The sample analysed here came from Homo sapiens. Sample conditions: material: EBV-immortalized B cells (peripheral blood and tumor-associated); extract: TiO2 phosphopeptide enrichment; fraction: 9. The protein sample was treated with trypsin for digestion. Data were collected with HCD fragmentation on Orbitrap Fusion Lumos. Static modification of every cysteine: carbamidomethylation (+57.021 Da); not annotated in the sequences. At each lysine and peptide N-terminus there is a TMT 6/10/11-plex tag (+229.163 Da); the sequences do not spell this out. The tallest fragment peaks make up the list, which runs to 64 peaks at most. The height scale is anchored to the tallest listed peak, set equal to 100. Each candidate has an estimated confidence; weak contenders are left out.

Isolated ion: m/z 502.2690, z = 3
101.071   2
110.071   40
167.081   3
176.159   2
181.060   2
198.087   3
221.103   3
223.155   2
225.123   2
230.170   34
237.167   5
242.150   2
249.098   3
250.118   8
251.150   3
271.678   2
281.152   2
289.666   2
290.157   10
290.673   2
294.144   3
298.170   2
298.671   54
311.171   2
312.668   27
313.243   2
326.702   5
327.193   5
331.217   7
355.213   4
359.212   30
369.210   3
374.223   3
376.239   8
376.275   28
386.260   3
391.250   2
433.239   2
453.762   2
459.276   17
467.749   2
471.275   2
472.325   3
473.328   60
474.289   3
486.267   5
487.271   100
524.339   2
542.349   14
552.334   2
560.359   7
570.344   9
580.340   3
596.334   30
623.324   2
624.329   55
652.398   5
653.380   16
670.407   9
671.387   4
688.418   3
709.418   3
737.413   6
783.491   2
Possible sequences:
* EQHLQS(ph)PK	confident, 99%
Modifications: phosphorylation on S6
Molecular formula: C57[13C]8H108N15[15N]2O21P
Precursor mass error: -0.0 ppm
Protein: Semaphorin-4A (SEMA4A, Q9H3S1)
Protein positions: 733-740
Precursor neutral mass: 1503.785 Da
Order not shown by the fragments: none
Peak annotations:
y1	376.28
y2	473.33
y2 2+	237.17
b1	359.21
b2	487.27
b3	624.33
b3 2+	312.67
b4	737.41
b4 2+	369.21
b5 2+	433.24
y3-H3PO4	542.35
y3-H3PO4 2+	271.68
y4-H3PO4	670.41
y5-H3PO4	783.49
b6-H3PO4 2+	467.75
a1	331.22
a2	459.28
a3	596.33
a4	709.42
HL-CO internal	223.16
LQ internal	242.15
HL internal	251.15
imm. Q	101.07
imm. H	110.07
tag ion	230.17